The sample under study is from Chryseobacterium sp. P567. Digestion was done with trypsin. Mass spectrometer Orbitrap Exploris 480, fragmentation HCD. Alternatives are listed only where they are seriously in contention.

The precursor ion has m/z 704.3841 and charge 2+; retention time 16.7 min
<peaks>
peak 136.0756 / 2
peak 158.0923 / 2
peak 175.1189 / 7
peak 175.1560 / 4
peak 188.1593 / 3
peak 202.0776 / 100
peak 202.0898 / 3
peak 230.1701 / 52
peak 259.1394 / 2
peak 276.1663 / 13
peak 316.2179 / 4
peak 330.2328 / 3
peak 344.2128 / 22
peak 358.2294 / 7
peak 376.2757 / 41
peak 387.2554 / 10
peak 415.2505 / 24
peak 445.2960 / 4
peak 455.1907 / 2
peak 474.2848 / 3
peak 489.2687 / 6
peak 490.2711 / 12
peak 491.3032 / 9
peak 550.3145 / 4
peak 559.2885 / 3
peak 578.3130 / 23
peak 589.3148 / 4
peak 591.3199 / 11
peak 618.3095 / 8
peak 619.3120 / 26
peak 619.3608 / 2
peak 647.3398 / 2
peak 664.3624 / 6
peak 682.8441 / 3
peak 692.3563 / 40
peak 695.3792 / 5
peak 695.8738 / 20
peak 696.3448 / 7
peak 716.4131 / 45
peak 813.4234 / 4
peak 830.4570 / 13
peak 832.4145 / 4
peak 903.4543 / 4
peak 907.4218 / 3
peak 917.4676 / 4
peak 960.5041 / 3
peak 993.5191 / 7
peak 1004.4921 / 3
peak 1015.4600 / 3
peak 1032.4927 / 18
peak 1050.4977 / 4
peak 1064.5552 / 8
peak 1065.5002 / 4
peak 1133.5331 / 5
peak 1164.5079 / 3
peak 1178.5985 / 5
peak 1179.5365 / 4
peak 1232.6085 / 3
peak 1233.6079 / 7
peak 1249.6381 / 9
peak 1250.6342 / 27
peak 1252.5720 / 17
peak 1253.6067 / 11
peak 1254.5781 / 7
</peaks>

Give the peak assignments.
[(376.2757, "y1"), (491.3032, "y2"), (619.3608, "y3"), (716.4131, "y4"), (830.4570, "y5"), (993.5191, "y6"), (1064.5552, "y7"), (344.2128, "b1"), (415.2505, "b2"), (578.3130, "b3"), (692.3563, "b4"), (917.4676, "b6"), (1032.4927, "b7"), (813.4234, "y5-NH3"), (1015.4600, "b7-NH3"), (316.2179, "a1"), (387.2554, "a2"), (550.3145, "a3"), (664.3624, "a4"), (1004.4921, "a7"), (695.3792, "parent-H2O 2+"), (695.8738, "parent-NH3 2+"), (455.1907, "int. NPQD"), (136.0756, "imm. Y"), (230.1701, "cleaved tag")]

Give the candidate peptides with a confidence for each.
  (+229.16)-NAYNPQDK(+229.16) (0.99)